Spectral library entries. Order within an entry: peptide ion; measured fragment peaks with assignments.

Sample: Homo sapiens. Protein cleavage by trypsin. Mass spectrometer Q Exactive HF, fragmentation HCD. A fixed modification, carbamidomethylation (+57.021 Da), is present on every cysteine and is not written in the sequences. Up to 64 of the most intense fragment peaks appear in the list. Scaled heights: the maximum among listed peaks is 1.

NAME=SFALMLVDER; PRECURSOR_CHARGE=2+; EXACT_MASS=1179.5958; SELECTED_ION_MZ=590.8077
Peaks
mz:120.081 int:0.516 (immonium F)
mz:129.102 int:0.232
mz:130.065 int:0.148
mz:130.087 int:0.138
mz:136.076 int:0.191
mz:147.113 int:0.225
mz:153.066 int:0.127
mz:159.091 int:0.533
mz:169.133 int:0.154
mz:170.092 int:1.000
mz:173.129 int:0.164
mz:175.119 int:0.323 (y1)
mz:183.149 int:0.336
mz:185.129 int:0.115
mz:185.165 int:0.137
mz:197.129 int:0.176
mz:201.123 int:0.255
mz:207.113 int:0.475 (a2)
mz:211.144 int:0.213
mz:218.096 int:0.995
mz:229.064 int:0.139
mz:235.108 int:0.292 (b2)
mz:246.090 int:0.645
mz:276.156 int:0.125
mz:303.943 int:0.192
mz:303.987 int:0.285
mz:304.160 int:0.235 (y2)
mz:306.145 int:0.183 (b3)
mz:310.212 int:0.122
mz:359.175 int:0.464
mz:382.193 int:0.150
mz:385.221 int:0.299
mz:404.213 int:0.420
mz:445.227 int:0.131
mz:475.253 int:0.304
mz:491.227 int:0.163
mz:518.262 int:0.125 (y4)
mz:519.220 int:0.775
mz:568.321 int:0.160
mz:585.361 int:0.381
mz:586.364 int:0.451
mz:593.335 int:0.133
mz:622.317 int:0.403
mz:631.335 int:0.180 (y5)
mz:664.374 int:0.126
mz:672.328 int:0.387
mz:681.404 int:0.180
mz:735.404 int:0.366
mz:752.438 int:0.199
mz:762.382 int:0.280 (y6)
mz:781.392 int:0.253
mz:795.499 int:0.263
mz:796.504 int:0.404
mz:822.436 int:1.000
mz:854.436 int:0.219
mz:855.439 int:0.295
mz:866.489 int:0.256
mz:873.451 int:0.168
mz:875.457 int:0.141 (y7)
mz:878.431 int:0.127
mz:935.521 int:0.826
mz:946.495 int:0.199 (y8)
mz:1052.569 int:0.115
mz:1076.531 int:0.123 (y9-NH3)
Match probability: 0.99

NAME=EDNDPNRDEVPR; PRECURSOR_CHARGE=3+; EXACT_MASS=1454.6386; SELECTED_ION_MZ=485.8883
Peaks
mz:129.102 int:0.339
mz:130.086 int:0.063
mz:136.076 int:0.095
mz:145.097 int:0.082
mz:147.113 int:0.133
mz:157.108 int:0.050 (y1-H2O)
mz:160.079 int:0.114
mz:173.092 int:0.090
mz:175.119 int:0.518 (y1)
mz:181.060 int:0.050
mz:187.144 int:0.052
mz:199.072 int:0.057
mz:205.101 int:0.101
mz:227.066 int:0.077 (b2-H2O)
mz:233.094 int:0.047
mz:235.144 int:0.096
mz:244.165 int:0.070
mz:255.143 int:0.047 (y2-NH3)
mz:268.164 int:0.045
mz:272.171 int:0.119 (y2)
mz:274.187 int:0.074
mz:283.141 int:0.047
mz:303.967 int:0.120
mz:312.179 int:0.067
mz:341.109 int:0.079 (b3-H2O)
mz:343.161 int:0.050
mz:354.835 int:0.082
mz:371.242 int:0.068 (y3)
mz:379.160 int:0.100
mz:399.705 int:0.106
mz:408.240 int:0.162
mz:439.106 int:0.047
mz:443.224 int:0.165 (y7²⁺)
mz:450.227 int:0.070
mz:456.275 int:0.185
mz:465.284 int:0.068
mz:468.212 int:0.054
mz:468.281 int:0.048
mz:476.746 int:0.050
mz:477.291 int:0.226
mz:477.780 int:0.351
mz:483.242 int:0.104 (y8-NH3²⁺)
mz:491.756 int:1.000 (y8²⁺)
mz:500.284 int:0.070 (y4)
mz:532.254 int:0.050
mz:549.270 int:0.067 (y9²⁺)
mz:554.257 int:0.046
mz:571.277 int:0.082
mz:606.290 int:0.134 (y10²⁺)
mz:612.269 int:0.049 (int PNRDE)
mz:663.809 int:0.058 (y11²⁺)
mz:664.297 int:0.044
mz:666.292 int:0.099
mz:667.284 int:0.047
mz:668.290 int:0.050
mz:685.322 int:0.220
mz:736.329 int:0.082
mz:737.331 int:0.171
mz:738.324 int:0.063
mz:755.440 int:0.073
mz:797.463 int:0.095
mz:798.406 int:0.136
mz:838.378 int:0.122
mz:843.425 int:0.046
Match probability: 0.99